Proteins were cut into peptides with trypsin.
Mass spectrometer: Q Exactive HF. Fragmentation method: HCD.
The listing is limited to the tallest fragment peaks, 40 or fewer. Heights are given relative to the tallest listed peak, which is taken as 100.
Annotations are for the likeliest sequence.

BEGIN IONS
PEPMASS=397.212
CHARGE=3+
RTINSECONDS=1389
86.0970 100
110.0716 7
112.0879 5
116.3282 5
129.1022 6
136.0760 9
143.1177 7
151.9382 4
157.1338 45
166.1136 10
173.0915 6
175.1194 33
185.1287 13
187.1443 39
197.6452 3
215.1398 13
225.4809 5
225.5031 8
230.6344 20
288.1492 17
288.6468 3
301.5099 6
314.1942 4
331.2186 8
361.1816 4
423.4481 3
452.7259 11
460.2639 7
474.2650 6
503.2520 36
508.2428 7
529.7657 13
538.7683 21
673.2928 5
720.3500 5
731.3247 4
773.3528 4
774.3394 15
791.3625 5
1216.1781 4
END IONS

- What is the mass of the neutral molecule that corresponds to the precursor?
  Taking the proton mass 1.00728 off the m/z and then multiplying by 3 gives 1188.614 Da.

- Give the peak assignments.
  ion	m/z
y1 +R	175.1194
y2 +R	331.2186
y2++	166.1136
y3 +E	460.2639
y3++	230.6344
y4++ +D	288.1492
y6 +TD	791.3625
y7++ +L	452.7259
y8++ +T	503.2520
y9++ +A	538.7683
b2 +LA	185.1287
y2-NH3	314.1942
y5-NH3	673.2928
y6-H2O	773.3528
y6-NH3	774.3394
y9-H2O++	529.7657
a2	157.1338
AT internal	173.0915
TL-CO internal	187.1443
TL internal	215.1398
imm L/I	86.0970
imm R-NH3	112.0879

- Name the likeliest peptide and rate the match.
  1. LATLTDDERR [0.99]

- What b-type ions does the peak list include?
  b2.

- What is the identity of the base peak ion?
  The peak at m/z 86.0970 belongs to imm L/I, i.e. the immonium ion of leucine or isoleucine.